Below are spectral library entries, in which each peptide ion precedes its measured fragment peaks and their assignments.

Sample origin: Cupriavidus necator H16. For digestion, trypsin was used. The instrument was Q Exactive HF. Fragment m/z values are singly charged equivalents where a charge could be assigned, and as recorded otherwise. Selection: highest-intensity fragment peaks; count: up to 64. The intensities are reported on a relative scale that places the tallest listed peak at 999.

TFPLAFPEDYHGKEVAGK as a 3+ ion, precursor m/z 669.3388
m=101.07;h=177
m=110.07;h=203 <immonium H>
m=114.88;h=23
m=120.08;h=575 <immonium F>
m=129.10;h=204 <y1-H2O>
m=130.09;h=85 <y1-NH3>
m=136.08;h=61 <immonium Y>
m=147.11;h=86 <y1>
m=157.13;h=63 <int LA-CO>
m=158.10;h=39
m=175.12;h=35
m=176.11;h=93
m=177.10;h=71
m=183.15;h=946 <int PL-CO>
m=185.13;h=62 <int LA>
m=186.12;h=54 <y2-H2O>
m=191.12;h=138
m=199.11;h=38 <int PE-CO>
m=204.13;h=189 <y2>
m=211.14;h=503 <int PL>
m=217.13;h=33
m=221.13;h=999 <a2>
m=227.10;h=49 <int PE>
m=230.34;h=27
m=233.91;h=26
m=249.13;h=214 <b2>
m=275.17;h=153 <y3>
m=282.18;h=529 <int PLA>
m=282.21;h=41
m=301.13;h=27 <int YH>
m=316.16;h=24 <int AFP>
m=342.13;h=94 <int PED>
m=374.24;h=37 <y4>
m=401.25;h=131
m=429.25;h=102 <int FPLA>
m=501.89;h=22
m=503.28;h=22 <y5>
m=665.33;h=33
m=680.90;h=24
m=688.40;h=139 <y7>
m=770.36;h=25
m=825.46;h=50 <y8>
m=938.39;h=28
m=988.52;h=37 <y9>
m=1055.46;h=26
m=1103.58;h=33
m=1127.50;h=32
m=1183.54;h=35
m=1329.65;h=169 <y12>
m=1331.62;h=34
Assignment confidence: 99%

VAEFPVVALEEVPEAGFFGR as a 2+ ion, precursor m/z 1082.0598
m=116.86;h=132
m=120.08;h=283 <immonium F>
m=143.12;h=314 <a2>
m=169.13;h=547 <int PV-CO>
m=171.11;h=946 <b2>
m=171.64;h=119
m=175.12;h=240 <y1>
m=185.17;h=135
m=197.13;h=735 <int PV>
m=201.09;h=241 <int AE>
m=209.97;h=259
m=209.99;h=671
m=213.82;h=121
m=296.20;h=542 <int PVV>
m=300.16;h=683 <b3>
m=367.24;h=319 <int PVVA>
m=516.27;h=114
m=880.44;h=999 <y8>
m=979.50;h=146 <y9>
m=980.51;h=150 <y9 M+1>
m=1038.87;h=117
m=1108.54;h=187 <y10>
m=1350.66;h=429 <y12>
m=1351.69;h=139
m=1421.70;h=523 <y13>
m=1520.76;h=615 <y14>
m=1716.89;h=362 <y16>
Assignment confidence: 99%

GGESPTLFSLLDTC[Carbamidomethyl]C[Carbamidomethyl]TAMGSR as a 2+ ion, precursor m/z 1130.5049
m=102.06;h=144 <immonium E>
m=115.05;h=245 <b2>
m=164.92;h=133
m=171.11;h=173 <int PT-CO>
m=172.06;h=134
m=175.12;h=216 <y1>
m=181.10;h=297 <int PT-H2O>
m=199.11;h=269 <int PT>
m=217.08;h=216 <int ES>
m=280.51;h=132
m=294.18;h=346 <int PTL-H2O>
m=312.19;h=251 <int PTL>
m=319.17;h=282 <y3>
m=340.68;h=134
m=347.74;h=143
m=445.30;h=143
m=624.31;h=169
m=942.35;h=167 <y8>
m=1043.40;h=714 <y9>
m=1158.43;h=406 <y10>
m=1159.42;h=187
m=1271.52;h=393 <y11>
m=1384.59;h=237 <y12>
m=1471.63;h=586 <y13>
m=1618.69;h=999 <y14>
Assignment confidence: 99%

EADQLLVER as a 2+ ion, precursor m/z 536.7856
m=101.07;h=388 <immonium Q>
m=101.08;h=68
m=102.06;h=251 <a1>
m=116.07;h=64
m=117.07;h=83
m=118.52;h=58
m=120.08;h=91
m=123.85;h=55
m=129.07;h=75
m=129.10;h=169
m=130.09;h=55
m=133.06;h=391
m=145.06;h=139
m=147.11;h=94
m=148.33;h=58
m=155.08;h=484
m=158.09;h=69 <y1-NH3>
m=162.09;h=79
m=167.06;h=96
m=173.09;h=545 <a2>
m=175.12;h=940 <y1>
m=183.08;h=453 <b2-H2O>
m=185.17;h=65
m=186.09;h=90
m=196.68;h=58
m=201.09;h=112 <b2>
m=210.41;h=210
m=210.43;h=136
m=226.08;h=81
m=227.18;h=59 <int LL>
m=229.12;h=68 <int VE>
m=244.09;h=450 <int DQ>
m=254.31;h=69
m=258.09;h=61
m=261.87;h=60
m=269.12;h=86
m=287.14;h=186 <y2-NH3>
m=298.10;h=386 <b3-H2O>
m=299.06;h=176
m=304.16;h=453 <y2>
m=309.22;h=56
m=312.16;h=122
m=315.13;h=357 <int ADQ>
m=403.23;h=686 <y3>
m=408.15;h=85
m=426.16;h=278 <b4-H2O>
m=437.87;h=59
m=494.23;h=59
m=516.31;h=999 <y4>
m=539.25;h=97 <b5-H2O>
m=629.40;h=534 <y5>
m=740.43;h=162 <y6-NH3>
m=757.46;h=151 <y6>
m=801.45;h=148
m=872.48;h=218 <y7>
Assignment confidence: 99%

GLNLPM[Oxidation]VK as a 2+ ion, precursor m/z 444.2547
m=104.05;h=68 <immonium M>
m=128.11;h=419
m=129.10;h=141 <y1-H2O>
m=130.09;h=120 <y1-NH3>
m=132.10;h=37
m=134.33;h=39
m=138.91;h=39
m=147.11;h=217 <y1>
m=153.14;h=151
m=157.13;h=122
m=161.91;h=41
m=167.06;h=110
m=171.11;h=104 <b2>
m=181.13;h=135
m=185.13;h=67
m=185.17;h=70
m=186.09;h=149
m=194.99;h=42
m=199.14;h=999
m=219.85;h=44
m=227.14;h=286
m=243.13;h=91
m=246.09;h=72
m=246.18;h=158 <y2>
m=270.88;h=41
m=285.16;h=272 <b3>
m=317.13;h=190
m=323.54;h=45
m=340.20;h=61
m=359.03;h=166
m=377.22;h=60
m=416.20;h=110
m=491.26;h=59
m=515.26;h=46
m=552.62;h=43
m=562.30;h=204
m=659.19;h=49
m=661.36;h=185
m=880.04;h=42
m=896.41;h=44
Assignment confidence: 95%

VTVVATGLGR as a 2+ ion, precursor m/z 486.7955
m=100.11;h=228
m=101.07;h=54
m=101.70;h=34
m=110.07;h=65
m=111.09;h=76
m=114.09;h=91
m=115.12;h=51
m=119.42;h=35
m=121.17;h=35
m=126.09;h=70
m=128.11;h=463
m=129.10;h=268
m=138.09;h=111
m=143.12;h=64 <int VA-CO>
m=144.47;h=40
m=147.11;h=46
m=149.66;h=43
m=155.12;h=73
m=158.09;h=93 <y1-NH3>
m=171.11;h=508 <int VA>
m=171.15;h=418 <int VV-CO>
m=173.13;h=999 <a2>
m=175.12;h=275 <y1>
m=183.11;h=719 <b2-H2O>
m=199.11;h=36
m=199.14;h=168 <int VV>
m=201.12;h=664 <b2>
m=211.11;h=208
m=215.11;h=66 <y2-NH3>
m=224.18;h=227
m=237.16;h=93
m=254.15;h=51
m=282.18;h=687 <b3-H2O>
m=300.19;h=118 <b3>
m=305.22;h=78
m=402.25;h=156 <y4>
m=411.24;h=46
m=428.26;h=149
m=499.86;h=36
m=503.29;h=384 <y5>
m=541.34;h=200
m=574.33;h=875 <y6>
m=673.40;h=762 <y7>
m=702.36;h=137
m=772.47;h=594 <y8>
m=855.50;h=46 <y9-H2O>
m=873.51;h=129
Assignment confidence: 99%